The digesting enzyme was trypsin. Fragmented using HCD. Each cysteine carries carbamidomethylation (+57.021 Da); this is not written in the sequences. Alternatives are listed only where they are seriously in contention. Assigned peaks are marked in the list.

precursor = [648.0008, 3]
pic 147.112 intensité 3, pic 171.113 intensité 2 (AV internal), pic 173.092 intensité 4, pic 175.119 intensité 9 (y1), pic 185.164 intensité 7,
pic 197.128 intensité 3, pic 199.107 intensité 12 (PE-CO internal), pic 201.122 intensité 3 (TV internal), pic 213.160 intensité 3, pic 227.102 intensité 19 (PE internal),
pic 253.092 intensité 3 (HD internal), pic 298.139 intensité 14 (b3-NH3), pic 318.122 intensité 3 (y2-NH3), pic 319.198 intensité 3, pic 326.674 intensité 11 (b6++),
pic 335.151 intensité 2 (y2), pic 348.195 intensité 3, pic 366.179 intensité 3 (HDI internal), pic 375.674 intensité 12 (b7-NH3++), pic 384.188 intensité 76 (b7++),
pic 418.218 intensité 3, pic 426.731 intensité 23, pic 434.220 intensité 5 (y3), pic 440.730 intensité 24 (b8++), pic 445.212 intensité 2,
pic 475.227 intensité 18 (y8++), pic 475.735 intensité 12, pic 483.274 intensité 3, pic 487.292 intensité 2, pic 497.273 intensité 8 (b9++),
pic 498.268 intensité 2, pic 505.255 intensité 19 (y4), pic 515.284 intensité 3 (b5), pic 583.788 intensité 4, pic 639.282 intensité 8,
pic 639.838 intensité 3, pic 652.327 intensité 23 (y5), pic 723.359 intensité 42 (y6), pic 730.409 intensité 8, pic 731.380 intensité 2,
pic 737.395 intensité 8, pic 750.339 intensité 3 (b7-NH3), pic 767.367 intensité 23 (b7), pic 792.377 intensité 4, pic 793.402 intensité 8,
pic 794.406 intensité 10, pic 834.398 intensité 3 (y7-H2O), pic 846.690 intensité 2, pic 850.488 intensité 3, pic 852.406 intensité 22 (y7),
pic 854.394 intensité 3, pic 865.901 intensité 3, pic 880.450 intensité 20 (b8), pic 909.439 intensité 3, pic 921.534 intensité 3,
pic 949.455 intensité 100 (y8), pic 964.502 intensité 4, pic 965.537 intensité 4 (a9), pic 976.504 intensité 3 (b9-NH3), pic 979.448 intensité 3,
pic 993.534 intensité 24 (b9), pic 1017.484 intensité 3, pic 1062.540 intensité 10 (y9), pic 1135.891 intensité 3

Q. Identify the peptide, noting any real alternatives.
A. KGETVHDILPEAFAVCR, 0.99

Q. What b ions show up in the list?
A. b5, b6, b7, b8 and b9.

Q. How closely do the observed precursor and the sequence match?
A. Error in ppm: +1.4 (calculated m/z 647.9999).